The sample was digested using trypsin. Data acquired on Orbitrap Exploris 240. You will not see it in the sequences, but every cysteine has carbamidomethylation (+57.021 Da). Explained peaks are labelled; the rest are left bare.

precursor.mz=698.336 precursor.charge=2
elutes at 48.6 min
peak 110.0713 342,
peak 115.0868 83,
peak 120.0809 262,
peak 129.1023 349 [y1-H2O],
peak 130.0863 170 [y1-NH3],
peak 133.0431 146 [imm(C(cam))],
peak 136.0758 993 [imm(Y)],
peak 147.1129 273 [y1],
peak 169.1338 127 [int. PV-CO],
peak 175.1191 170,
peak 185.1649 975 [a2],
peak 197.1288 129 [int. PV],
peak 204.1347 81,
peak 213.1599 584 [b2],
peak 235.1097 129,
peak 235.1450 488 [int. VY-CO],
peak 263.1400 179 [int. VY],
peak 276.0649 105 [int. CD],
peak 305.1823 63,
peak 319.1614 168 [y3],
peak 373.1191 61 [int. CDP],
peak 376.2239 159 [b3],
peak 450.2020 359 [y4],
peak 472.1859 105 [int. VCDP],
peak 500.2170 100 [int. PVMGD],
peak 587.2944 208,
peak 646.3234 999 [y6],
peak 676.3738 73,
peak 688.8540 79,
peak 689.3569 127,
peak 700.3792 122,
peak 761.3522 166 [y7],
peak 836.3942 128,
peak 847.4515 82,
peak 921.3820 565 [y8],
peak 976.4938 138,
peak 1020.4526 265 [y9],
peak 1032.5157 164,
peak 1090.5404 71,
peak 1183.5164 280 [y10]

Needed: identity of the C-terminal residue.
Lysine, K.

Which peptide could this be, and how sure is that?
* LVYVCDPVMGDK (firm)

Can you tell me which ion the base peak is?
That peak, m/z 646.3234, is y6: the last 6 residues (PVMGDK), charge 1+.

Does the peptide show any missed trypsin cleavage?
Zero missed sites.

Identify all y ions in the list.
y1, y3, y4, y6, y7, y8, y9 and y10.

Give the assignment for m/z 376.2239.
Ion b3 is the peak at m/z 376.2239: the first 3 residues (LVY), charge 1+.